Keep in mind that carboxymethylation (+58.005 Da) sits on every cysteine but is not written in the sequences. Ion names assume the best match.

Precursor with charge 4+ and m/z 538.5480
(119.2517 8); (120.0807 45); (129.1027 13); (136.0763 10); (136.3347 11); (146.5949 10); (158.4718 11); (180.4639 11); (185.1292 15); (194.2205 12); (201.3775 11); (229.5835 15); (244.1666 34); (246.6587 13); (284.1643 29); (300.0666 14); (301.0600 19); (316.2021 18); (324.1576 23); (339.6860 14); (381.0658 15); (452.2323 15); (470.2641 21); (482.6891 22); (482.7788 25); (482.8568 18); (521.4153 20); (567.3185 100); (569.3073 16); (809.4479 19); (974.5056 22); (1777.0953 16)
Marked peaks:
  244.1666 y2 +PK
  470.2641 y4 +PE
  567.3185 y5 +P
  284.1643 y5^2
  809.4479 y7 +LE
  452.2323 b8^2
  974.5056 b9 +A
  129.1027 y1-18
  339.6860 y6-18^2
  185.1292 int(AI)
  324.1576 int(EPP)
  120.0807 imm F
Candidate peptides: {"GLKNVFDEAILAALEPPEPK": "90%"}
PTMs: none
Elemental formula: C99H159N23O30
Share of listed intensity explained: 54%
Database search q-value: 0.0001
From protein: Cell division control protein 42 homolog (CDC42, P60953)
Organism: Homo sapiens

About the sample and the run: Sample origin: Homo sapiens. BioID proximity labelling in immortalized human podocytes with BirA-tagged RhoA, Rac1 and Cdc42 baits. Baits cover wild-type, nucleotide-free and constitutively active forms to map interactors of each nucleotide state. Recorded for this sample: material: immortalized podocytes, streptavidin pulldown; treatment: BioID bait Cdc42; genotype: wild type. Peptides were generated by digestion with trypsin. Data acquired on Orbitrap Fusion.